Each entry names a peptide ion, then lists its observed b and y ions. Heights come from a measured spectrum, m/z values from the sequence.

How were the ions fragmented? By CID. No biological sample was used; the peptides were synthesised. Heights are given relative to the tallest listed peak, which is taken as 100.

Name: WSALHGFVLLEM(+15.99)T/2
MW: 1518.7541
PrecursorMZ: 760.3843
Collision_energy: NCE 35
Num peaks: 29
267.101 12 y2
274.119 1 b2
345.156 1 b3
396.144 14 y3
400.198 1 b7 2+
458.240 1 b4
506.274 1 b9 2+
509.228 21 y4
562.816 2 b10 2+
588.310 2 y10 2+
595.299 9 b5
622.312 31 y5
627.338 13 b11 2+
652.320 3 b6
667.345 1 y12 2+
700.855 100 b12 2+
721.380 10 y6
799.389 13 b7
868.448 1 y7
898.457 55 b8
925.470 4 y8
1011.541 64 b9
1062.529 5 y9
1124.625 70 b10
1175.613 4 y10
1246.650 2 y11
1253.668 41 b11
1333.682 1 y12
1400.703 1 b12

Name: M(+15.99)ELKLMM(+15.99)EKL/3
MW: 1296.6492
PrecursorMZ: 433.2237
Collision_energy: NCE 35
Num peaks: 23
132.102 10 y1
195.123 3 y3 2+
260.197 9 y2
277.085 9 b2
316.178 2 b5 2+
334.161 7 y5 2+
389.239 21 y3
390.703 53 y6 2+
454.751 42 y7 2+
455.216 42 b7 2+
511.293 100 y8 2+
518.264 3 b4
536.275 1 y4
575.814 28 y9 2+
583.785 19 b9 2+
631.348 2 b5
667.315 3 y5
762.389 1 b6
780.399 3 y6
908.494 1 y7
909.424 1 b7
1021.578 1 y8
1038.467 2 b8

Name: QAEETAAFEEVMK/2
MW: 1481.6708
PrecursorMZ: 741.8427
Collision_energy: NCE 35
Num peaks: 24
278.153 8 y2
329.146 8 b3
377.222 8 y3
427.210 2 y7 2+
458.188 13 b4
506.264 25 y4
513.252 4 y9 2+
559.236 9 b5
630.273 12 b6
635.307 46 y5
642.295 32 y11 2+
701.310 10 b7
782.375 88 y6
848.378 8 b8
853.412 100 y7
924.450 63 y8
977.421 5 b9
1025.497 48 y9
1106.464 7 b10
1154.540 18 y10
1205.532 6 b11
1283.582 21 y11
1336.573 9 b12
1354.620 6 y12

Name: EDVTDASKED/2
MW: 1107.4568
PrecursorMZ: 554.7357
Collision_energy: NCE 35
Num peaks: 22
245.077 43 b2
263.087 15 y2
275.129 1 y5 2+
344.145 15 b3
383.167 13 y7 2+
391.182 58 y3
423.696 3 b8 2+
432.701 10 y8 2+
445.193 12 b4
478.214 97 y4
488.217 25 b9 2+
490.214 5 y9 2+
549.251 12 y5
560.220 1 b5
631.257 12 b6
664.278 85 y6
718.289 12 b7
765.326 100 y7
846.384 20 b8
864.395 21 y8
975.427 14 b9
979.421 2 y9

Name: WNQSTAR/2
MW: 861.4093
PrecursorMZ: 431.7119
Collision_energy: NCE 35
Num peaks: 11
175.119 35 y1
246.156 29 y2
281.651 7 y5 2+
301.130 43 b2
347.204 14 y3
434.236 1 y4
516.220 7 b4
562.294 100 y5
617.268 9 b5
676.337 24 y6
688.305 8 b6

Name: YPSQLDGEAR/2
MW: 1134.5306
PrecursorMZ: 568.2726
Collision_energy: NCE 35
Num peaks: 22
175.119 3 y1
246.156 34 y2
261.123 12 b2
274.127 1 y5 2+
330.669 3 y6 2+
348.155 6 b3
375.199 2 y3
394.698 1 y7 2+
432.220 39 y4
438.215 6 y8 2+
476.214 12 b4
486.741 100 y9 2+
547.247 94 y5
589.298 12 b5
660.331 56 y6
704.325 35 b6
761.346 2 b7
788.390 19 y7
875.422 58 y8
890.389 24 b8
961.426 3 b9
972.474 7 y9

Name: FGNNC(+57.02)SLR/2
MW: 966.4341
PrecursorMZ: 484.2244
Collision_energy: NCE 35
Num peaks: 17
175.119 44 y1
205.097 37 b2
268.136 2 y4 2+
288.203 34 y2
319.140 27 b3
325.158 3 y5 2+
375.235 86 y3
382.179 96 y6 2+
410.690 28 y7 2+
433.183 42 b4
535.266 100 y4
593.214 14 b5
649.309 92 y5
680.246 4 b6
763.352 96 y6
793.330 9 b7
820.373 86 y7

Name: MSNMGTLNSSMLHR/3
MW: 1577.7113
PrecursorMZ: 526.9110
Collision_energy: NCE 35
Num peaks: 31
156.593 1 y2 2+
175.119 1 y1
213.135 1 y3 2+
219.080 5 b2
278.655 1 y4 2+
312.178 2 y2
322.171 1 y5 2+
333.123 5 b3
365.687 1 y6 2+
422.708 3 y7 2+
425.262 2 y3
464.163 4 b4
479.250 4 y8 2+
521.185 5 b5
556.302 2 y4
558.285 47 y10 2+
622.232 1 b6
623.805 21 y11 2+
643.334 4 y5
680.827 71 y12 2+
724.343 100 y13 2+
730.366 5 y6
735.316 1 b7
844.409 2 y7
849.359 1 b8
936.391 1 b9
957.493 1 y8
1023.423 1 b10
1058.541 1 y9
1115.563 1 y10
1154.464 1 b11

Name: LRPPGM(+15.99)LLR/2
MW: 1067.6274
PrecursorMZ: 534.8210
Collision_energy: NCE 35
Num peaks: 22
175.119 8 y1
261.163 1 b5 2+
270.192 51 b2
288.203 1 y2
303.176 1 y5 2+
351.702 1 y6 2+
367.245 1 b3
391.223 3 b7 2+
400.228 26 y7 2+
401.287 2 y3
447.765 5 b8 2+
464.298 1 b4
478.279 2 y8 2+
521.319 1 b5
548.323 1 y4
605.344 2 y5
668.355 2 b6
702.397 2 y6
781.439 6 b7
799.449 100 y7
894.523 16 b8
955.551 1 y8

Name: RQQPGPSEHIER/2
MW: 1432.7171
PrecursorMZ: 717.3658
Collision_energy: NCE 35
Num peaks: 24
304.162 2 y2
385.693 4 y6 2+
413.226 36 b3
417.246 5 y3
434.220 4 y7 2+
462.730 3 y8 2+
509.247 59 b9 2+
511.257 7 y9 2+
554.305 100 y4
565.789 27 b10 2+
567.300 5 b5
630.310 40 b11 2+
683.347 2 y5
751.385 13 b7
770.379 2 y6
867.432 13 y7
880.427 98 b8
924.453 3 y8
1017.486 17 b9
1021.506 56 y9
1130.570 8 b10
1149.565 11 y10
1259.613 58 b11
1277.623 37 y11

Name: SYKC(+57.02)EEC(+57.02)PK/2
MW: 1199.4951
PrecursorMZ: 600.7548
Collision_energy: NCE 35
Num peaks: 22
244.166 9 y2
251.103 3 b2
270.118 1 b4 2+
334.639 1 b5 2+
379.198 2 b3
399.160 1 b6 2+
404.196 20 y3
411.660 1 y6 2+
475.707 89 y7 2+
479.176 1 b7 2+
527.702 2 b8 2+
533.239 15 y4
539.228 14 b4
557.239 11 y8 2+
662.281 22 y5
668.271 7 b5
797.313 13 b6
822.312 100 y6
950.407 24 y7
957.344 10 b7
1054.397 1 b8
1113.470 1 y8

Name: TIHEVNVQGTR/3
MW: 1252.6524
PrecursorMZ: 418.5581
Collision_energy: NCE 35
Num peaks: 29
167.098 1 y3 2+
175.119 2 y1
215.139 1 b2
231.127 9 y4 2+
241.124 1 b4 2+
276.167 4 y2
280.661 18 y5 2+
290.658 1 b5 2+
333.188 80 y3
337.683 4 y6 2+
347.680 12 b6 2+
352.198 2 b3
387.217 1 y7 2+
397.214 34 b7 2+
451.738 1 y8 2+
461.243 100 b8 2+
461.247 100 y4
481.241 3 b4
489.754 2 b9 2+
520.268 6 y9 2+
540.278 1 b10 2+
560.315 7 y5
576.810 1 y10 2+
580.309 5 b5
674.358 1 y6
694.352 22 b6
773.426 1 y7
793.420 8 b7
921.479 1 b8